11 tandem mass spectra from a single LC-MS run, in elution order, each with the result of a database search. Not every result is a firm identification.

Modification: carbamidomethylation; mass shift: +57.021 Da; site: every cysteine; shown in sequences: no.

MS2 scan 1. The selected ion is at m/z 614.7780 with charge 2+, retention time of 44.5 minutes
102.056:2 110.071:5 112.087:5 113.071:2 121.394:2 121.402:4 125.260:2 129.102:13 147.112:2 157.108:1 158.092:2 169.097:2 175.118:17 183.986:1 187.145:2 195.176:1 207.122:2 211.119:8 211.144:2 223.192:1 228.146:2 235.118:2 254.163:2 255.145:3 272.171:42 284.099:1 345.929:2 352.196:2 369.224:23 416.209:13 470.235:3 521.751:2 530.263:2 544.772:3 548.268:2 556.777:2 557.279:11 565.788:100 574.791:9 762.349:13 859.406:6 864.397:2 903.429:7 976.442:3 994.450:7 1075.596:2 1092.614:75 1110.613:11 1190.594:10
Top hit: ARGSASYS(ph)PPR [90%]; or ARGSAS(ph)YSPPR [5%]
Positional isomers that this scan does not fully resolve.
Share of listed intensity explained: 54%
Interpreted peaks (best match): 112.09 is imm(R-NH3), 157.11 is y1-H2O, 158.09 is y1-NH3, 175.12 is y1, 211.12 is b2-NH3, 228.15 is b2, 254.16 is y2-H2O, 255.15 is y2-NH3, 272.17 is y2, 352.20 is y3-NH3, 369.22 is y3, 530.26 is b6, 565.79 is precursor-H3PO4^2+, 762.35 is b8-H3PO4, 859.41 is b9-H3PO4, 903.43 is y9-H3PO4

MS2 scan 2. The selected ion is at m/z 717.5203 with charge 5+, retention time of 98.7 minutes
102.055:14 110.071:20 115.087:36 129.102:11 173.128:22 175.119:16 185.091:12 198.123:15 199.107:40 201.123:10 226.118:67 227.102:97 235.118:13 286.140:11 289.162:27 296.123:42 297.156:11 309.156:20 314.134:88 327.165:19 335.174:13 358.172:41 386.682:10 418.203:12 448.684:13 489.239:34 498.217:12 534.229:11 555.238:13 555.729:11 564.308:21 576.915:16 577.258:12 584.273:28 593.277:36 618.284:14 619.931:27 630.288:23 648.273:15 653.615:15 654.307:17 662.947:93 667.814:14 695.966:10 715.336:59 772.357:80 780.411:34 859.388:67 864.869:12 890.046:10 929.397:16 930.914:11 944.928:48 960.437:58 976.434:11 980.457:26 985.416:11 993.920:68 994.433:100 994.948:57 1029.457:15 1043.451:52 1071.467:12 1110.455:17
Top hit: ARRSS(ph)EEVDGQHPAQEEVPESPQTSGPEAENR [50%]; or ARRS(ph)SEEVDGQHPAQEEVPESPQTSGPEAENR [45%]
Positional isomers that this scan does not fully resolve.
Interpreted peaks (best match): 102.06 is imm(E), 110.07 is imm(H), 175.12 is y1, 185.09 is int SP, 198.12 is int PQ-CO, 199.11 is int PE-CO, 226.12 is int PQ, 227.10 is int PE, 235.12 is int HP, 289.16 is y2, 296.12 is int PES-H2O, 297.16 is int PAQ, 309.16 is int PQT-H2O, 314.13 is int PES, 327.17 is int PQT, 335.17 is b6-H3PO4^2+, 358.17 is y6^2+, 386.68 is y7^2+, 418.20 is y3, 448.68 is b7^2+, 489.24 is y4, 498.22 is b8^2+, 534.23 is b14^3+, 555.24 is int PAQEE, 555.73 is b9^2+, 576.92 is b15^3+, 584.27 is y11-H2O^2+, 593.28 is y11^2+, 618.28 is y5, 619.93 is b16^3+, 648.27 is b11^2+, 654.31 is int PAQEEV, 662.95 is b17^3+, 667.81 is b12-H3PO4^2+, 695.97 is b18^3+, 715.34 is y6, 772.36 is y7, 859.39 is y8, 864.87 is b15^2+, 929.40 is b16^2+, 944.93 is b17-H3PO4^2+, 960.44 is y9, 993.92 is b17^2+, 1043.45 is b18^2+, 1071.47 is y10-NH3, 1110.46 is b9

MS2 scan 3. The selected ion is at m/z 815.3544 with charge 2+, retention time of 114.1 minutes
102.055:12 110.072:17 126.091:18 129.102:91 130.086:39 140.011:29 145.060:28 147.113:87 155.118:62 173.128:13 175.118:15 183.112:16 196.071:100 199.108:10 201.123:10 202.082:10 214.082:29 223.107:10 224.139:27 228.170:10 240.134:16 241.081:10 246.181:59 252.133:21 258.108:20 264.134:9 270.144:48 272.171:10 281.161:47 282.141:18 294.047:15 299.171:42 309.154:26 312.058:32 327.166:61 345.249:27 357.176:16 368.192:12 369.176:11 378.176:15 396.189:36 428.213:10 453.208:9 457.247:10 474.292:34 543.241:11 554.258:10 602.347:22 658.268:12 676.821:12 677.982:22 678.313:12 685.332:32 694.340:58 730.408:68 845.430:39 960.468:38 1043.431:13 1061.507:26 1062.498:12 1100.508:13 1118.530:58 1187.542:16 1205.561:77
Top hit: GSS(ph)LSGTDDGAQEVVK [98%]
Share of listed intensity explained: 56% | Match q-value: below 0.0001
Interpreted peaks: 102.06 is imm(E), 129.10 is y1-H2O, 130.09 is y1-NH3, 145.06 is b2, 147.11 is y1, 173.13 is int LS-CO, 183.11 is int LS-H2O, 201.12 is int LS, 214.08 is b3-H3PO4, 228.17 is y2-H2O, 246.18 is y2, 258.11 is int QE, 294.05 is b3-H2O, 312.06 is b3, 327.17 is b4-H3PO4, 345.25 is y3, 357.18 is int QEV, 428.21 is int AQEV, 474.29 is y4, 602.35 is y5, 694.34 is y14-H3PO4^2+, 730.41 is y7, 845.43 is y8, 960.47 is y9, 1061.51 is y10, 1118.53 is y11, 1187.54 is y12-H2O, 1205.56 is y12

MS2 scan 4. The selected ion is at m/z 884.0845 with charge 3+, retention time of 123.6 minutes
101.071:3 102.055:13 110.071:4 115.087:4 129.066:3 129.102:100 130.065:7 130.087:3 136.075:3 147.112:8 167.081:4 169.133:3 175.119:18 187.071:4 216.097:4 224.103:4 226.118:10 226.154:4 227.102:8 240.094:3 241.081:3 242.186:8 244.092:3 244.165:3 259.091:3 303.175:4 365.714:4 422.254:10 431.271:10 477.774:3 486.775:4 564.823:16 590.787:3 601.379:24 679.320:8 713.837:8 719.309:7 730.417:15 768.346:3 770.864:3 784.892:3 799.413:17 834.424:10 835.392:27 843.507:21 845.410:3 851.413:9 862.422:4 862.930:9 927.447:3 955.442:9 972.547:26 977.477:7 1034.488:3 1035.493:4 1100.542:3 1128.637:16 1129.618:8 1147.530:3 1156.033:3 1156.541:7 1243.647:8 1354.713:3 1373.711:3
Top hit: IKNENTEGS(ph)PQEDGVELEGLKQR [95%]
Share of listed intensity explained: 52%
Interpreted peaks: 101.07 is imm(Q), 102.06 is imm(E), 175.12 is y1, 187.07 is int EG, 216.10 is int NT, 226.12 is int PQ, 242.19 is b2, 244.09 is int NE, 303.18 is y2, 365.71 is y6^2+, 422.25 is y7^2+, 431.27 is y3, 477.77 is y8-H2O^2+, 486.78 is y8^2+, 564.82 is y10^2+, 590.79 is b11-H3PO4^2+, 601.38 is y5, 730.42 is y6, 799.41 is y14^2+, 843.51 is y7, 851.41 is precursor-H3PO4^3+, 862.42 is y16-H3PO4^2+, 955.44 is b9-H3PO4, 972.55 is y8, 977.48 is y18-H3PO4^2+, 1034.49 is y19-H3PO4^2+, 1128.64 is y10, 1156.03 is y21-H3PO4^2+, 1156.54 is y21-H3PO4^2+ M+1, 1243.65 is y11, 1354.71 is y12-H2O

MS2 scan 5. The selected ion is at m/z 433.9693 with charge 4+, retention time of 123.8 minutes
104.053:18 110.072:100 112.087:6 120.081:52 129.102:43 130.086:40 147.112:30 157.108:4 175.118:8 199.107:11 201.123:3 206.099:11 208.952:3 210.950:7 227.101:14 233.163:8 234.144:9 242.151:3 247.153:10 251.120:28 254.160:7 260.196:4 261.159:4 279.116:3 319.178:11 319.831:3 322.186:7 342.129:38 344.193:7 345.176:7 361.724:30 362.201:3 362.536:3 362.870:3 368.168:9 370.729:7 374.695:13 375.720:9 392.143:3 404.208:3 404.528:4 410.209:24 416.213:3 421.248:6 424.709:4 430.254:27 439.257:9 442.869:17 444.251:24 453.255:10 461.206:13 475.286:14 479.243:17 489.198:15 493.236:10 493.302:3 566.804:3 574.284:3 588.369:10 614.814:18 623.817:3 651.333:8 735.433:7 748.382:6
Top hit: RRPT(ph)SGLHPEDFIK [70%]; or RRPTS(ph)GLHPEDFIK [25%]
Positional isomers that this scan does not fully resolve.
Interpreted peaks (best match): 110.07 is imm(H), 112.09 is imm(R-NH3), 120.08 is imm(F), 129.10 is y1-H2O, 130.09 is y1-NH3, 147.11 is y1, 157.11 is b2^2+, 199.11 is int PE-CO, 227.10 is int PE, 233.16 is int FI-CO, 247.15 is b4-H3PO4^2+, 254.16 is int RP, 260.20 is y2, 261.16 is int FI, 319.18 is b6-H3PO4^2+, 342.13 is int PED, 368.17 is b6^2+, 374.70 is y6^2+, 375.72 is b7-H3PO4^2+, 392.14 is int EDF, 404.53 is b10^3+, 424.71 is b7^2+, 442.87 is b11^3+, 444.25 is b8-H3PO4^2+, 489.20 is int PEDF, 493.24 is b8^2+, 493.30 is b4-H3PO4, 614.81 is b11-H3PO4^2+, 651.33 is y5, 748.38 is y6

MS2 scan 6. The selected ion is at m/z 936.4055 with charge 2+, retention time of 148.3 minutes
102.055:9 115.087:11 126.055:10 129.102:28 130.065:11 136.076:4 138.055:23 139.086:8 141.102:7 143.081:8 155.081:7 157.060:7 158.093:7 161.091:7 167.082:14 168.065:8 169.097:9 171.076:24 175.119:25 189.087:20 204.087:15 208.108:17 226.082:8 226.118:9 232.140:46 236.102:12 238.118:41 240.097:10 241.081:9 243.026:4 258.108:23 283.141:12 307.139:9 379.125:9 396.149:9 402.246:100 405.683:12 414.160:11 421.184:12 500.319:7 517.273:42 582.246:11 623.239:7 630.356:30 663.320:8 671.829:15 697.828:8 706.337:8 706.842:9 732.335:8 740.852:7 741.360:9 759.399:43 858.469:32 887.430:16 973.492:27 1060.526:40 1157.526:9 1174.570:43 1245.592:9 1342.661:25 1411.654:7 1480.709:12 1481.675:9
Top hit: TSSSS(ph)PANSDVEIDGIGR [85%]; or TSS(ph)SSPANSDVEIDGIGR [10%]; or TSSS(ph)SPANSDVEIDGIGR [5%]
Positional isomers that this scan does not fully resolve.
Share of listed intensity explained: 58%
Interpreted peaks (best match): 102.06 is imm(E), 141.10 is int PA-CO, 158.09 is y1-NH3, 161.09 is a2, 169.10 is int PA, 171.08 is b2-H2O, 175.12 is y1, 189.09 is b2, 232.14 is y2, 258.11 is b3-H2O, 283.14 is int PAN, 402.25 is y4, 517.27 is y5, 630.36 is y6, 663.32 is y13-NH3^2+, 671.83 is y13^2+, 706.34 is y14-H3PO4^2+, 706.84 is y14-H3PO4^2+ M+1, 759.40 is y7, 858.47 is y8, 973.49 is y9, 1060.53 is y10, 1174.57 is y11, 1342.66 is y13

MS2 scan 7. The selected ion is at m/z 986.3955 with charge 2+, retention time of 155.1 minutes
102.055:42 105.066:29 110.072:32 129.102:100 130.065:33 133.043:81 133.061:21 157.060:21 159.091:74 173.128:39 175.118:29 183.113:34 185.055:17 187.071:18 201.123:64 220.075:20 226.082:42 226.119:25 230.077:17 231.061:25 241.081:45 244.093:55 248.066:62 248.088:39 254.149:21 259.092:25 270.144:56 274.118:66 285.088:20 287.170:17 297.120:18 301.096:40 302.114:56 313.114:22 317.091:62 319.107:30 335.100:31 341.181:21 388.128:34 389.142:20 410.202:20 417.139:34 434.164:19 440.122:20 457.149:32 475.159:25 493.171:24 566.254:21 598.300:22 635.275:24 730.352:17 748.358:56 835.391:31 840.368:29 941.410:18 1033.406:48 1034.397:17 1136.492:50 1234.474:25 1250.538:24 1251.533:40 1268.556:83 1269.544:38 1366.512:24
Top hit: LSSCSAPTETHS(ph)LSWDN [60%]; or LSSCSAPTETHSLS(ph)WDN [25%]; or LSSCSAPTET(ph)HSLSWDN [5%]
Positional isomers that this scan does not fully resolve.
Interpreted peaks (best match): 102.06 is imm(E), 110.07 is imm(H), 133.04 is imm(C(cam)), 133.06 is y1, 159.09 is imm(W), 173.13 is a2, 183.11 is b2-H2O, 201.12 is b2, 230.08 is y2-H2O, 231.06 is y2-NH3, 248.09 is y2, 270.14 is b3-H2O, 301.10 is int CSA-H2O, 317.09 is int SSC-H2O, 319.11 is int CSA, 335.10 is int SSC, 389.14 is int SWD, 417.14 is y3-NH3, 434.16 is y3, 566.25 is int PTETH, 840.37 is y7-H3PO4, 941.41 is y8-H3PO4, 1268.56 is y11-H3PO4, 1366.51 is y11

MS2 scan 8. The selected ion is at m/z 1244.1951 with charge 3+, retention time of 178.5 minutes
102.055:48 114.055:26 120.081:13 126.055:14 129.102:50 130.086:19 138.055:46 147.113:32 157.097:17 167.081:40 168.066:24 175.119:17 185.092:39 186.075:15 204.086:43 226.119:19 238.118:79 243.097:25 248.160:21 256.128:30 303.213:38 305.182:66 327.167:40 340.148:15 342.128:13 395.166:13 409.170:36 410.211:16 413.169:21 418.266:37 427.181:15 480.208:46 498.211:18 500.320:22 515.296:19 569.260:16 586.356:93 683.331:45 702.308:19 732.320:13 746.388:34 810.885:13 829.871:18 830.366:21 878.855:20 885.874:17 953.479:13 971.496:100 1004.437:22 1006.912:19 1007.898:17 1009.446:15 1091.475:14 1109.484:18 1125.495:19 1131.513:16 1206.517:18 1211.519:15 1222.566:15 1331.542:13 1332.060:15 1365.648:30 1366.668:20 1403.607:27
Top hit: AEPSAATQSHS(ph)ISSSSFGAEPSAPGGGGS(ph)PGACPALGTK [25%]; or AEPSAATQSHSIS(ph)SSSFGAEPSAPGGGGS(ph)PGACPALGTK [15%]; or AEPSAAT(ph)QSHSISSSSFGAEPSAPGGGGS(ph)PGACPALGTK [10%]; or AEPS(ph)AATQSHSISSSSFGAEPSAPGGGGS(ph)PGACPALGTK [10%]
Positional isomers that this scan does not fully resolve.
Interpreted peaks (best match): 102.06 is imm(E), 120.08 is imm(F), 129.10 is y1-H2O, 130.09 is y1-NH3, 147.11 is y1, 226.12 is int APG, 238.12 is int PSA-H2O, 248.16 is y2, 256.13 is int PSA, 305.18 is y3, 327.17 is int PSAA, 409.17 is int SSSF, 418.27 is y4, 586.36 is y6, 683.33 is y16-H3PO4^2+, 732.32 is y16^2+, 746.39 is y7, 810.89 is y19-H3PO4^2+, 953.48 is y10-H2O, 971.50 is y10, 1006.91 is b20^2+, 1211.52 is b25^2+, 1365.65 is y16-H3PO4

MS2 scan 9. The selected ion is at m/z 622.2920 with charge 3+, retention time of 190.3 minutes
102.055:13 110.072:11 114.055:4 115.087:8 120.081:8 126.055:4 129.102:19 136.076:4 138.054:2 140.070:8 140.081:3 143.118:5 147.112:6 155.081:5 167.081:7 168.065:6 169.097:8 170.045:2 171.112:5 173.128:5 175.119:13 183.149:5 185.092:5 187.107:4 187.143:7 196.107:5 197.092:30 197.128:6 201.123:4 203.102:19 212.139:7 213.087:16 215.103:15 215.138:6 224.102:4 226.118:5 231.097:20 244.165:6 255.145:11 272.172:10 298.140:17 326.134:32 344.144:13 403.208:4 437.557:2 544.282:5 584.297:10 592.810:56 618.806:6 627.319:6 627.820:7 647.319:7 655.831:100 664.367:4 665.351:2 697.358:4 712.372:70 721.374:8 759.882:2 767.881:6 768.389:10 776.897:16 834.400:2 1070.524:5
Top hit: (ac)-ATEIGS(ph)PPRFFHMPR [99%]
Share of listed intensity explained: 70%
Interpreted peaks: 102.06 is imm(E), 110.07 is imm(H), 114.06 is b1, 120.08 is imm(F), 143.12 is int IG-CO, 171.11 is int IG, 175.12 is y1, 187.11 is a2, 197.09 is b2-H2O, 203.10 is int TE-CO, 213.09 is int TE-H2O, 215.10 is b2, 231.10 is int TE, 255.15 is y2-NH3, 272.17 is y2, 326.13 is b3-H2O, 344.14 is b3, 403.21 is y3, 544.28 is y8^2+, 584.30 is y9-NH3^2+, 592.81 is y9^2+, 627.32 is y10-H3PO4^2+, 627.82 is y10-H3PO4^2+ M+1, 655.83 is y11-H3PO4^2+, 712.37 is y12-H3PO4^2+, 776.90 is y13-H3PO4^2+, 834.40 is y6, 1070.52 is y8-NH3

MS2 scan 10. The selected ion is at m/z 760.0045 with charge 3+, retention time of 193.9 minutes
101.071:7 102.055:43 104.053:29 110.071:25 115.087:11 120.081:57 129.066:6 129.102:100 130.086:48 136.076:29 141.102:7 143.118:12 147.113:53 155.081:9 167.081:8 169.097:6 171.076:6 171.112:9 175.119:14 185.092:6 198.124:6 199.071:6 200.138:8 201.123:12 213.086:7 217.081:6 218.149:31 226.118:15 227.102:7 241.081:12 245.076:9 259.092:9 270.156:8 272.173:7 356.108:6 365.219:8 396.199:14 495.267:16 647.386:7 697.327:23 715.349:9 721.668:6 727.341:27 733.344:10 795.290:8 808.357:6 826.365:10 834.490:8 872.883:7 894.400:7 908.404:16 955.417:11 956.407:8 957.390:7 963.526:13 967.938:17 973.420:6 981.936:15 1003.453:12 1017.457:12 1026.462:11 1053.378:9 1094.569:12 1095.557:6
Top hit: (ac)-ARGS(ph)VSDEEMMELREAFAK [90%]; or (ac)-ARGSVS(ph)DEEMMELREAFAK [10%]
Positional isomers that this scan does not fully resolve.
Share of listed intensity explained: 69% | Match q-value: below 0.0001
Interpreted peaks (best match): 102.06 is imm(E), 104.05 is imm(M), 120.08 is imm(F), 129.10 is y1-H2O, 130.09 is y1-NH3, 147.11 is y1, 200.14 is y2-H2O, 201.12 is y2-NH3, 217.08 is int DE-CO, 218.15 is y2, 241.08 is int EE-H2O, 245.08 is int DE, 259.09 is int EE, 270.16 is b2, 365.22 is y3, 396.20 is b4-H3PO4, 495.27 is b5-H3PO4, 697.33 is b7-H3PO4, 727.34 is precursor-H3PO4^3+, 733.34 is y12-H2O^2+, 795.29 is b7, 808.36 is b14-H3PO4^2+, 826.37 is b8-H3PO4, 834.49 is y7, 872.88 is b15-H3PO4^2+, 908.40 is b16-H3PO4^2+, 955.42 is b9-H3PO4, 957.39 is b16^2+, 963.53 is y8, 981.94 is b17-H3PO4^2+, 1017.46 is b18-H3PO4^2+, 1053.38 is b9, 1094.57 is y9

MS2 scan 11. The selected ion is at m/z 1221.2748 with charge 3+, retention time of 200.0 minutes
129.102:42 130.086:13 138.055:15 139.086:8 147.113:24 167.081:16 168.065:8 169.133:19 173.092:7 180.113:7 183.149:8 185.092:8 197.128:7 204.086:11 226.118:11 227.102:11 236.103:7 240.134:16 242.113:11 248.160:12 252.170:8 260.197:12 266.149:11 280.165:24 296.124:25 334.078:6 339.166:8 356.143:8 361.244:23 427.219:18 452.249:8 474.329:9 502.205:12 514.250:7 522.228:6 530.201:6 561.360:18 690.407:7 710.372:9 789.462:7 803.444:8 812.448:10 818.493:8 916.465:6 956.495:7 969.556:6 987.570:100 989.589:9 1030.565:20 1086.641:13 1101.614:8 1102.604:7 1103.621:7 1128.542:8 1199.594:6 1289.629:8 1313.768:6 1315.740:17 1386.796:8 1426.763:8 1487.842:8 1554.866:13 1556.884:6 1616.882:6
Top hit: TAS(ph)PLPLRPDAPVEKS(ph)PEETATQVPSLESLTLK [95%]
Share of listed intensity explained: 65% | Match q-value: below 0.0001
Interpreted peaks: 129.10 is y1-H2O, 130.09 is y1-NH3, 147.11 is y1, 167.08 is int PS-H2O, 169.13 is int PV-CO, 173.09 is b2, 185.09 is int PS, 197.13 is int PV, 227.10 is int PE, 242.11 is b3-H3PO4, 260.20 is y2, 339.17 is b4-H3PO4, 356.14 is int PEE, 361.24 is y3, 427.22 is int PSLE, 452.25 is b5-H3PO4, 474.33 is y4, 514.25 is int PSLES, 561.36 is y5, 690.41 is y6, 818.49 is b8-H3PO4, 916.47 is b8, 956.50 is y18-H3PO4^2+, 969.56 is y9-H2O, 987.57 is y9, 1030.57 is b10-H3PO4, 1086.64 is y10, 1101.61 is b11-H3PO4, 1128.54 is b10, 1199.59 is b11, 1315.74 is y12, 1386.80 is y13, 1426.76 is b14-H3PO4, 1487.84 is y14, 1554.87 is b15-H3PO4, 1616.88 is y15

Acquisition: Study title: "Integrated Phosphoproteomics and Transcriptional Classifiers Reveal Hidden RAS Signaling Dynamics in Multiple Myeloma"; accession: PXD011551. Taxonomy: Homo sapiens. Sample details: health: multiple myeloma; strain: AMO-1; extract: phosphopeptide enrichment (Fe3+-IMAC). Digestion of the proteins employed trypsin. The mass spectrometer used was Q Exactive Plus, with HCD as the fragmentation method.